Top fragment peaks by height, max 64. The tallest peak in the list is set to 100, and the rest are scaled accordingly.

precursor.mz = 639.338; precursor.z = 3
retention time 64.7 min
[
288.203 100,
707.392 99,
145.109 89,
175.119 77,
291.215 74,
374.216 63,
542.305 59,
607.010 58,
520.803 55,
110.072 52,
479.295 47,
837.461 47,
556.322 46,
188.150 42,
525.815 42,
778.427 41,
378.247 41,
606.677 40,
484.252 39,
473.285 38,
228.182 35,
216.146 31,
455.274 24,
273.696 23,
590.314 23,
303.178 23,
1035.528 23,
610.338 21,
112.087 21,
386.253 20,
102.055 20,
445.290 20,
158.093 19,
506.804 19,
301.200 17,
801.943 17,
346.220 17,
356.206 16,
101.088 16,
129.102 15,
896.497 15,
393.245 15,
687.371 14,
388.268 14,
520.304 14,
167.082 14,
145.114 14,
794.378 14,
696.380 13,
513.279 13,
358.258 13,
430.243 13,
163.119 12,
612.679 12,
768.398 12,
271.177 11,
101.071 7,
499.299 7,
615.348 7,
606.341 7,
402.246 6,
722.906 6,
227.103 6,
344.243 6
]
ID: [+144.1021]-ASAVS[+79.9663]PEK[+144.1021]APMTSK[+144.1021] [0.99]
Modifications: an iTRAQ 4-plex tag on the N-terminus, phosphorylation on S5, an iTRAQ 4-plex tag on K8 and an iTRAQ 4-plex tag on K14 | Monoisotopic mass: 1914.9851 Da | Matched intensity: 58% | Backbone bonds with an ion: 11 of 13 | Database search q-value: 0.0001 | Protein: Treacle protein (Tcof1, O08784) | Protein positions: 1212-1225 | Neutral mass: 1914.992 Da | Stretches of unproven order: S5-E7
Peak identities: 102.055 [imm(E)], 145.109 [intact tag], 188.150 [a1], 216.146 [b1], 227.103 [int. PE], 291.215 [y1], 303.178 [b2], 344.243 [int. K[+144.1021]A], 346.220 [a3], 356.206 [b3-H2O], 374.216 [b3], 378.247 [y2], 402.246 [int. EK[+144.1021]], 445.290 [a4], 455.274 [b4-H2O], 473.285 [b4], 479.295 [y3], 499.299 [int. PEK[+144.1021]], 520.803 [b8-H3PO4++], 525.815 [y7++], 542.305 [b5-H3PO4], 556.322 [b9-H3PO4++], 606.677 [precursor-H3PO4+++], 607.010 [precursor-H3PO4+++ 13C], 610.338 [y4], 707.392 [y5], 722.906 [y11-H3PO4++], 768.398 [b7-H3PO4], 778.427 [y6], 801.943 [y13-H3PO4++]

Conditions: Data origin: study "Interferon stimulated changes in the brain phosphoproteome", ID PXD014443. The sample originates from Mus musculus. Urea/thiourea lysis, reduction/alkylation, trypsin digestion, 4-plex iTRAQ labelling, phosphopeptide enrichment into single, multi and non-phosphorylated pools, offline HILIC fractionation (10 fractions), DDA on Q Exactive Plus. The sample was digested using trypsin.